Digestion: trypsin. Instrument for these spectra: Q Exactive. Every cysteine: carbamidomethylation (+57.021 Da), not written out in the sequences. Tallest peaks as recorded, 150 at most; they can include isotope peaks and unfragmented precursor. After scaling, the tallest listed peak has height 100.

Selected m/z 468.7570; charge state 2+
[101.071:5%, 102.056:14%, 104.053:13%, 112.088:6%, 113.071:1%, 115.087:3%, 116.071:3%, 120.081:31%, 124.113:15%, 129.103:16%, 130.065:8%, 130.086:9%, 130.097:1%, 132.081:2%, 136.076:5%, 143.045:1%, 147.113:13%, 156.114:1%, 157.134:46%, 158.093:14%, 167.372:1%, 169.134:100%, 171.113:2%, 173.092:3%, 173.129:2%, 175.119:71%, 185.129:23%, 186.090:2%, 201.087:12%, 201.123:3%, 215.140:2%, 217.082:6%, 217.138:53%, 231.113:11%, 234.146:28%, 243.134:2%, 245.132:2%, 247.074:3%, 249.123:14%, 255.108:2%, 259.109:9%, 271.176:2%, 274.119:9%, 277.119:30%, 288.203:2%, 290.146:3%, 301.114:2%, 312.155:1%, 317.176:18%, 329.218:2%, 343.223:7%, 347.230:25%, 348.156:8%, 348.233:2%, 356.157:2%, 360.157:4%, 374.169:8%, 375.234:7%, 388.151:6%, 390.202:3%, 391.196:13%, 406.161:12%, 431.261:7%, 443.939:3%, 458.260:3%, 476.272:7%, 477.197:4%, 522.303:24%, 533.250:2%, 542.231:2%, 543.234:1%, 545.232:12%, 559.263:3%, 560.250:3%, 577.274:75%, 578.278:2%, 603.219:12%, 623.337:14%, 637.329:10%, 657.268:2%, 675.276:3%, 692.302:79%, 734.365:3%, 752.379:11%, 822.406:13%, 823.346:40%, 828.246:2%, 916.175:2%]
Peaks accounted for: y1+ +K (147.113) | y2+ +S (234.146) | y3+ +L (347.230) | y4+ +E (476.272) | y5+ +F (623.337) | y6+ +E (752.379) | b2+ +LA (185.129) | y1-H2O+ (129.103) | y1-NH3+ (130.086) | y3-H2O+ (329.218) | y4-H2O+ (458.260) | y6-H2O+ (734.365) | a2+ (157.134) | internal-AEF (348.156) | internal-EFE-H2O (388.151) | internal-FEL (390.202) | internal-EFE (406.161) | internal-AEFE (477.197) | immonium E (102.056) | immonium F (120.081) | y3+ isotope (348.233)
Call: LAEFELSK
Assignment confidence: 0.99
Mods: none | Formula: C43H69N9O14 | Share of listed intensity explained: 26% | Cleavages seen: 6 of 7 | Observed mass: 935.499 Da | Order not fixed by the main ion series: L1-A2
Likely co-fragmented peptide: IMDWTDR (2+, m/z 468.72): y1+ (175.119) | b2+ (245.132) | y2+ (290.146) | b3+ (360.157) | y3+ (391.196) | y4+ (577.274) | y5+ (692.302) | y6+ (823.346)